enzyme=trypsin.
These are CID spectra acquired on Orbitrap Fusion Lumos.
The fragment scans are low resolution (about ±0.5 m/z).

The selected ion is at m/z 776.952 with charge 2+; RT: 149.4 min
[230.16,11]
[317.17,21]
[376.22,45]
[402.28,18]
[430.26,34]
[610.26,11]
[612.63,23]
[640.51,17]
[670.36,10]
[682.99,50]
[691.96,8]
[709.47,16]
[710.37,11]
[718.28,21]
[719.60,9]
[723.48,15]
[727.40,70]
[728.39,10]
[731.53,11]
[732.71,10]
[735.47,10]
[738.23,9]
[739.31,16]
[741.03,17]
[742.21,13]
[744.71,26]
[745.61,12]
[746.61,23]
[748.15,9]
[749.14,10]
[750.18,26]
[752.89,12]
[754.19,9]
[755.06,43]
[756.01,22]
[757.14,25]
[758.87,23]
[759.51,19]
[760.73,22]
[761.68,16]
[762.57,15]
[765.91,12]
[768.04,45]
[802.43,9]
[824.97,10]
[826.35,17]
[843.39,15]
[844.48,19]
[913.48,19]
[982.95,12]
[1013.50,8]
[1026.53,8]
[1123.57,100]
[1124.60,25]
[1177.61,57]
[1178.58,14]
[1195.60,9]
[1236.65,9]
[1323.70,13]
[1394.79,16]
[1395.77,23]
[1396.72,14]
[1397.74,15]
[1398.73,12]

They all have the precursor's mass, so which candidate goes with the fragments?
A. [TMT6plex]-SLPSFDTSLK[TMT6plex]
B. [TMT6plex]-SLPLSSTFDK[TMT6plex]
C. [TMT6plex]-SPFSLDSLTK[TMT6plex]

It is B, [TMT6plex]-SLPLSSTFDK[TMT6plex].

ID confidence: 0.99
Assignments: 376.22 [y1], 739.31 [y4], 826.35 [y5], 913.48 [y6], 1026.53 [y7], 1123.57 [y8], 1236.65 [y9], 317.17 [b1], 430.26 [b2], 640.51 [b4], 727.40 [b5], 1177.61 [b9], 709.47 [b5-H2O], 402.28 [a2], 768.04 [precursor-H2O++], 728.39 [b5 iso1], 1124.60 [y8 iso1], 1178.58 [b9 iso1]